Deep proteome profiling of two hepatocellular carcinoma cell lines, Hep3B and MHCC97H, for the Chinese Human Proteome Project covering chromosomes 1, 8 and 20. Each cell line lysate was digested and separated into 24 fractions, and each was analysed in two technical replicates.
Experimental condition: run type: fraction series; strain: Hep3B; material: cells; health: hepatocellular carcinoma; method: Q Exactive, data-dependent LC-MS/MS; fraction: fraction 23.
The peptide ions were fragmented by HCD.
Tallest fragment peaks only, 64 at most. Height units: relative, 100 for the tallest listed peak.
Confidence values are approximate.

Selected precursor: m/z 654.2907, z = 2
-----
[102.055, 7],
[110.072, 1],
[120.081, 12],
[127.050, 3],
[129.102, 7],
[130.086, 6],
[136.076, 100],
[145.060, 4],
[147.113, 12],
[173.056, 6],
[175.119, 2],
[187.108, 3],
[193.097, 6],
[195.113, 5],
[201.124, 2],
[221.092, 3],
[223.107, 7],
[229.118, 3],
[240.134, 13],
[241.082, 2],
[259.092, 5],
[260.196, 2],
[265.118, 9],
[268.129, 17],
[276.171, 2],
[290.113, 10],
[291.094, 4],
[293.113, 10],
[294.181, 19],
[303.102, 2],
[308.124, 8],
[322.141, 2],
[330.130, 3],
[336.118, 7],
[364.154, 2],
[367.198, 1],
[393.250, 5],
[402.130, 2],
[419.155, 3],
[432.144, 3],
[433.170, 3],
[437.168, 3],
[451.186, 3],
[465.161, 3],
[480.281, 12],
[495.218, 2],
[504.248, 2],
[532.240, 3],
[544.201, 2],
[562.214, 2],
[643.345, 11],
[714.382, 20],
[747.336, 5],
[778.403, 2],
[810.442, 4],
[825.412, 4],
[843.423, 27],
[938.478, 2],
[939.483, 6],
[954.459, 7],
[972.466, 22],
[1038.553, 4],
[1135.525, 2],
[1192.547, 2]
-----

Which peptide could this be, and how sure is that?
  N[+0.9840]GYEEAYSVFK, 0.99

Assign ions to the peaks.
E immonium	102.055
F immonium	120.081
y1-H2O	129.102
y1-NH3	130.086
Y immonium	136.076
a2	145.060
y1	147.113
b2	173.056
SV internal	187.108
GY-CO internal	193.097
GY internal	221.092
EE-H2O internal	241.082
EE internal	259.092
YE-CO internal	265.118
y2-H2O	276.171
YE internal	293.113
y2	294.181
a3	308.124
AYS internal	322.141
EEA internal	330.130
b3	336.118
y3	393.250
a4	437.168
b4	465.161
y4	480.281
y5	643.345
y6	714.382
y7-H2O	825.412
y7	843.423
y8-H2O	954.459
y8	972.466
y9	1135.525
y10	1192.547

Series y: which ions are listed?
y1, y2, y3, y4, y5, y6, y7, y8, y9 and y10.

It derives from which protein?
Platelet-activating factor acetylhydrolase IB subunit beta (PAFAH1B1, P43034), residues 22 to 32.

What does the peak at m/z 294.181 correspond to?
Peak m/z 294.181 -> y2: the last 2 residues (FK), charge 1+.

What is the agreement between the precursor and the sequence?
Expected m/z 654.2932; deviation -3.7 ppm.